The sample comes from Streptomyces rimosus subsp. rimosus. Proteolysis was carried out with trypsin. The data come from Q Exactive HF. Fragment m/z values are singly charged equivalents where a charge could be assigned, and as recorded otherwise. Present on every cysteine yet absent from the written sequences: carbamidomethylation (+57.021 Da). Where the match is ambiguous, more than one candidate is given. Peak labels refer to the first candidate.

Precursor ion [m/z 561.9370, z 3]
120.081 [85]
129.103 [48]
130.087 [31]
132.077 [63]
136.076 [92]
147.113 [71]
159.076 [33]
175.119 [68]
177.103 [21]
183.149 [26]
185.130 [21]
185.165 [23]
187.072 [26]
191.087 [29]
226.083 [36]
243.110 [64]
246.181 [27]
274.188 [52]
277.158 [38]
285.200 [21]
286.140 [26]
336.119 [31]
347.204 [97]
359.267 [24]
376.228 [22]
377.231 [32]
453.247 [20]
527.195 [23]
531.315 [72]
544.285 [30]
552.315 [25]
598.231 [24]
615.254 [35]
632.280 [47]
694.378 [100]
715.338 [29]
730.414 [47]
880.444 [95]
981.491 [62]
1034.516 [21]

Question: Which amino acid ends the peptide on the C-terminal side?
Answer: Lysine, symbol K.

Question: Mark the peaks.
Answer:
* 694.378 = y6
* 880.444 = y8
* 136.076 = immonium Y
* 120.081 = immonium F
* 531.315 = y5
* 147.113 = y1
* 243.110 = b2
* 981.491 = y9
* 129.103 = y1-H2O
* 632.280 = b6
* 226.083 = b2-NH3
* 615.254 = b6-NH3
* 159.076 = int TG
* 130.087 = y1-NH3
* 336.119 = int YGD
* 246.181 = y2
* 286.140 = int GDL
* 187.072 = int GE
* 359.267 = y3
* 1034.516 = y10-H2O

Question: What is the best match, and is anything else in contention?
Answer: NQGFNAATGEYGDLVK - 99%